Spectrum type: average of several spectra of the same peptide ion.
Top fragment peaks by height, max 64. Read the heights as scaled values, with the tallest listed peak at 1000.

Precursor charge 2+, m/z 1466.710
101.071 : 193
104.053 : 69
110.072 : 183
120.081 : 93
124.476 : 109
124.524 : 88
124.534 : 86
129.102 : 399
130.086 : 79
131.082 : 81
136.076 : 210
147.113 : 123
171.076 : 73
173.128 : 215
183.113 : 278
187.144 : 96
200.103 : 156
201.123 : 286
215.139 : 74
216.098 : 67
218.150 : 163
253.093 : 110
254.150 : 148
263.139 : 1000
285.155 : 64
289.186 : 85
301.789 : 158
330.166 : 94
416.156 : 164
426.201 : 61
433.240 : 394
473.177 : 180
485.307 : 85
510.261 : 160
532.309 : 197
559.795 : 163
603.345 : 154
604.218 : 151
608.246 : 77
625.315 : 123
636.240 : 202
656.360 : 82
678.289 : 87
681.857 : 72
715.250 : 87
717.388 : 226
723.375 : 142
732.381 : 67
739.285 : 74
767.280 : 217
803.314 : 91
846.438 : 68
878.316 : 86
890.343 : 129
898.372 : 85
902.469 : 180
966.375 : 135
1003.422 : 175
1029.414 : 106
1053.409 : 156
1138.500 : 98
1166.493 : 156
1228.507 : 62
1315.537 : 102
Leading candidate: KLDVEAPHEVMLTIDAST(ph)GQNAVSQAK 40% or KLDVEAPHEVMLT(ph)IDASTGQNAVSQAK 30% or KLDVEAPHEVMLTIDAS(ph)TGQNAVSQAK 20%
The fragments leave the site open.
Matched peaks (top candidate): y1-H2O at 129.102; y4 at 433.240; y2-NH3 at 201.123; y7 at 717.388; y5 at 532.309; imm(Q) at 101.071; imm(H) at 110.072; y9 at 902.469; y2 at 218.150; y6 at 603.345; b13-H2O++ at 723.375; y1 at 147.113; int TID at 330.166; b6 at 656.360; y1-NH3 at 130.086; imm(M) at 104.053; b15++ at 846.438; b13++ at 732.381; int NAV at 285.155

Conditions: The sample analysed here came from Escherichia coli. Ion dissociation was performed by HCD.